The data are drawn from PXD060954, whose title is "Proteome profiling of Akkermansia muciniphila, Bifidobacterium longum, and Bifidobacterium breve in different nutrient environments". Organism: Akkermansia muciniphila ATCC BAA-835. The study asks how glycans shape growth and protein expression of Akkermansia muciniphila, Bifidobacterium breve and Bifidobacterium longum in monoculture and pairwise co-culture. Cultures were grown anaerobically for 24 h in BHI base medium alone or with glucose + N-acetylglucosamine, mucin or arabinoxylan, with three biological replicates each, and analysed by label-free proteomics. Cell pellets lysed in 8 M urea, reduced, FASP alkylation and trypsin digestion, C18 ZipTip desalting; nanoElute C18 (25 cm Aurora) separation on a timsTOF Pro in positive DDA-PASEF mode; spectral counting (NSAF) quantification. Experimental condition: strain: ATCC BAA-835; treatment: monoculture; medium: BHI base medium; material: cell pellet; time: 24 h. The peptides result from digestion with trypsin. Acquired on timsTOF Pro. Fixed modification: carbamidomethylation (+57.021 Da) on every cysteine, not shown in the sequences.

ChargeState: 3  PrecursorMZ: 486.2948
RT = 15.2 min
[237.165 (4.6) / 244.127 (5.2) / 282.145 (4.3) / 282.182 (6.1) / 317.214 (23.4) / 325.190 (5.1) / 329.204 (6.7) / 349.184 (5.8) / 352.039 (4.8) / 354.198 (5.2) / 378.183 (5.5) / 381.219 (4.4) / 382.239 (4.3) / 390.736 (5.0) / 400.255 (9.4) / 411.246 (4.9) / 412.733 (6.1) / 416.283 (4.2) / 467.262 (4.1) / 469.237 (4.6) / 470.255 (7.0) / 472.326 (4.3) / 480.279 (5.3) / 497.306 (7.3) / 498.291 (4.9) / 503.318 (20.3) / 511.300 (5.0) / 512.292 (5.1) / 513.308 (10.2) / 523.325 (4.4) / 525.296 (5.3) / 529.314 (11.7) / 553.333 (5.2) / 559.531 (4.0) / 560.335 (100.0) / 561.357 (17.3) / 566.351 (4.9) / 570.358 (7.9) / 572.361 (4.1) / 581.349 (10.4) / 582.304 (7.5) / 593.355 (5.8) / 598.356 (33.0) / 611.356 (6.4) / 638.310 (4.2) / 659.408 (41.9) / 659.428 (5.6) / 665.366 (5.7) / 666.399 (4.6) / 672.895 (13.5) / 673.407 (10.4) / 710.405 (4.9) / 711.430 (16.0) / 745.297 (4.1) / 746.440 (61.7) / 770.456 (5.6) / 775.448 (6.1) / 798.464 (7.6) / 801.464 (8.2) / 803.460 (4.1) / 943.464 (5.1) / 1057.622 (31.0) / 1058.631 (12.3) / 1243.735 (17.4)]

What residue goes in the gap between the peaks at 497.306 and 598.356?
Observed 101.050, residue mass 101.048, matched to threonine (T).

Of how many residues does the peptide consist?
Residues: 15.

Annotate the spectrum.
* 560.335 = y6
* 746.440 = y8
* 659.408 = y7
* 598.356 = b6
* 1057.622 = y11
* 317.214 = y3
* 503.318 = y5
* 711.430 = b7
* 1058.631 = y11 isotope
* 529.314 = y11 2+
* 400.255 = b4
* 570.358 = a6
* 798.464 = b8
* 497.306 = b5
* 593.355 = y12 2+
* 480.279 = b5-NH3
* 244.127 = internal SVG
* 512.292 = b11-H2O 2+
* 390.736 = b8-H2O 2+
* 498.291 = internal PTISV
* 382.239 = b4-H2O
* 416.283 = y4

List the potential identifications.
1. LTGKPTISVGSVGLK	0.99

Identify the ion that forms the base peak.
Identity of m/z 560.335: y6 - the last 6 residues (GSVGLK), charge 1+.

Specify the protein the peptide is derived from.
NADH:flavin oxidoreductase/NADH oxidase (Amuc_1951, B2UNP8), residues 284 to 298.